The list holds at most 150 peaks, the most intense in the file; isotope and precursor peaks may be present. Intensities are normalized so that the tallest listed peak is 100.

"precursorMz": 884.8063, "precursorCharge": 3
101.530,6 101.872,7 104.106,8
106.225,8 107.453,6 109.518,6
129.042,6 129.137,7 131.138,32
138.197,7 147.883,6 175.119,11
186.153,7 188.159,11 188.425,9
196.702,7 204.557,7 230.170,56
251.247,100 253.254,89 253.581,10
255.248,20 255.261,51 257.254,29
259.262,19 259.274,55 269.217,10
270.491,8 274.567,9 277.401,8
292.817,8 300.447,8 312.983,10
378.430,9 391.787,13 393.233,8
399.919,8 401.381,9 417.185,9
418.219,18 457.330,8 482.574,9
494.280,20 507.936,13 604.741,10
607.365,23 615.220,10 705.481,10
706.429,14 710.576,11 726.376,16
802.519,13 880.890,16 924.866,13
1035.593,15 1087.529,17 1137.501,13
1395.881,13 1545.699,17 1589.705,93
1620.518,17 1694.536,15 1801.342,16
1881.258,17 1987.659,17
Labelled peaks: 175.12 y1 +R | 418.22 y3 +GW | 1087.53 y9 | 1589.71 y14 | 393.23 b1 +[TMT6plex]-Y | 494.28 b2 +T | 607.37 b3 +L | 706.43 b4 +V | 230.17 cleaved tag | 129.14 reporter ion | 131.14 reporter ion
Assignment: [TMT6plex]-YTLVK[TMT6plex]PTSGC[Carbamidomethyl]PTGWVEGWR
Match confidence: 0.90
Precursor error: +1.3 ppm; Intensity explained: 26%; Bonds covered: 8 of 18; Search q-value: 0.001; Protein match: Apextrin C-terminal domain-containing protein (MGAL_10B090758, A0A8B6ER85); Location: 25-43; Taxon: Mytilus galloprovincialis

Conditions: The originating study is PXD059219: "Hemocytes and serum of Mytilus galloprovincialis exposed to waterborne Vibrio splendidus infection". Sample: Mytilus galloprovincialis. Sample conditions: run type: fraction series; material: hemocytes; tmt mix: 5 control and 5 Vibrio splendidus infected pools; fraction: high pH fraction 8. Digested with trypsin. These spectra were measured on LTQ Orbitrap Elite.